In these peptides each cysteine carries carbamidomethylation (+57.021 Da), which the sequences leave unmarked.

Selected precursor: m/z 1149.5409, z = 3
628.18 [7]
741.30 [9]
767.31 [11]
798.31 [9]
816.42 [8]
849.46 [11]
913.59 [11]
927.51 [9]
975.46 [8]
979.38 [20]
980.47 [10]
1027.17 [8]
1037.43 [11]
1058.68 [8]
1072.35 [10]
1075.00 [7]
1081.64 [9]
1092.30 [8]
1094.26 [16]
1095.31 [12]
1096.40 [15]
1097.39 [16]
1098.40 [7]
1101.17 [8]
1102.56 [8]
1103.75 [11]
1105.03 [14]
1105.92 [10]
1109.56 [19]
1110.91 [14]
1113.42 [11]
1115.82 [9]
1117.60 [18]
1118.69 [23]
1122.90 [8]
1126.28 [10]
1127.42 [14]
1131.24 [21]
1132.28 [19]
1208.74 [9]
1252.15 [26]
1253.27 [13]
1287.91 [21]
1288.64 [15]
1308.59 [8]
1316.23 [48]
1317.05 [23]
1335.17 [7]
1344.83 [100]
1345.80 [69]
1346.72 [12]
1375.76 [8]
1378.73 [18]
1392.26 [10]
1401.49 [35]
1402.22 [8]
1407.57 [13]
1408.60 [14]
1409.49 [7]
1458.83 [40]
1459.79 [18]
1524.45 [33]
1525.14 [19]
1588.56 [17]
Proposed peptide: GTLGAMDLGGASTQITFETTSPSEDPDNEVHLR
Match probability: 0.99
Protein match: Ectonucleoside triphosphate diphosphohydrolase 2 (Entpd2, O55026) | Position in protein: 195-227 | Observed mass: 3445.601 Da | Residues the ladder does not order: G1-L3, G4-A5, T13-I15, T16-F17, E18-S21, P22-E24, P26-D27, N28-R33
Explained peaks:
b7-H2O 628.18
y6 767.31
y14(2+) or b9-H2O 798.31
y16(2+) 913.59
y8 979.38
y8 M+1 980.47
y18(2+) 1037.43
y9 1094.26
y9 M+1 1095.31
y21(2+) 1208.74
y22(2+) 1252.15
y23(2+) 1287.91
y24(2+) 1316.23
y25(2+) 1344.83
y26(2+) 1401.49
y12 1407.57
y12 M+1 1408.60
y27(2+) 1458.83
y28(2+) 1524.45
y30(2+) 1588.56

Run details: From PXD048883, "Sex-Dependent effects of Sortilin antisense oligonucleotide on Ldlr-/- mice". Sample from Mus musculus. Sample conditions: material: aortic arch; genotype: Ldlr knockout; medium: high-fat diet; time: 15 weeks of treatment; treatment: control antisense oligonucleotide (ASO-CT). Digestion protease: trypsin. MS instrument: Orbitrap Fusion Lumos | fragmentation: CID. Low-resolution MS/MS; allow 0.5 m/z on fragment masses.